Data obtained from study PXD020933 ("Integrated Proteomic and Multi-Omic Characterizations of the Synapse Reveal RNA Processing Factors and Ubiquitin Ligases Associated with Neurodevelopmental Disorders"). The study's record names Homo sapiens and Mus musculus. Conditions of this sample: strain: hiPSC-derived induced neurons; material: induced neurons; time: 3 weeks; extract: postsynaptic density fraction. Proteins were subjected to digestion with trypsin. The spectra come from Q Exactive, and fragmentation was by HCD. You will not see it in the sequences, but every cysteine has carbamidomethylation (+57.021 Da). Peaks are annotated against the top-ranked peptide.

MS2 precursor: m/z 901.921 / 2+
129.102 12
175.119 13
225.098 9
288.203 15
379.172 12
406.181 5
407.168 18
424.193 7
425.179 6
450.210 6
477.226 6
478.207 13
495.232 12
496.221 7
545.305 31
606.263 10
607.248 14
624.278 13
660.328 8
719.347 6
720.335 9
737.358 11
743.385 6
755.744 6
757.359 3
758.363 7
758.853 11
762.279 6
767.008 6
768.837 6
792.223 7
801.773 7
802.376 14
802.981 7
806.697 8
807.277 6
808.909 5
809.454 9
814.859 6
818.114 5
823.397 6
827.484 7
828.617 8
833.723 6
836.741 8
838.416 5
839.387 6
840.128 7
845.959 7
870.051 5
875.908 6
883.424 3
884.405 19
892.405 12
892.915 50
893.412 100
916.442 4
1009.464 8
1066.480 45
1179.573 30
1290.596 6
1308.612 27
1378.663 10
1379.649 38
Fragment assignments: y1 at 175.119, SH internal at 225.098, y2 at 288.203, b4-H2O at 406.181, b4-NH3 at 407.168, b4 at 424.193, SHAQ(+0.98) internal at 425.179, b5-H2O at 477.226, b5-NH3 at 478.207, b5 at 495.232, y8-H2O++ at 496.221, y4 at 545.305, b6-H2O at 606.263, b6-NH3 at 607.248, b6 at 624.278, y5 at 660.328, b7-H2O at 719.347, b7-NH3 at 720.335, b7 at 737.358, y13++ at 758.853, y14++ at 802.376, b15++ at 814.859, y6 at 823.397, parent-H2O++ at 892.915, parent-NH3++ at 893.412, y8 at 1009.464, y9 at 1066.480, y10 at 1179.573, y11-H2O at 1290.596, y11 at 1308.612, y12 at 1379.649
Putative peptide: QASHAQ(+0.98)LGDAYDQEIR
How sure: 0.99
PTMs: deamidation on Q6; Bond coverage: 12 of 15; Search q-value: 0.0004; Order taken from the database: Q1-A2, D9-A10, Q13-E14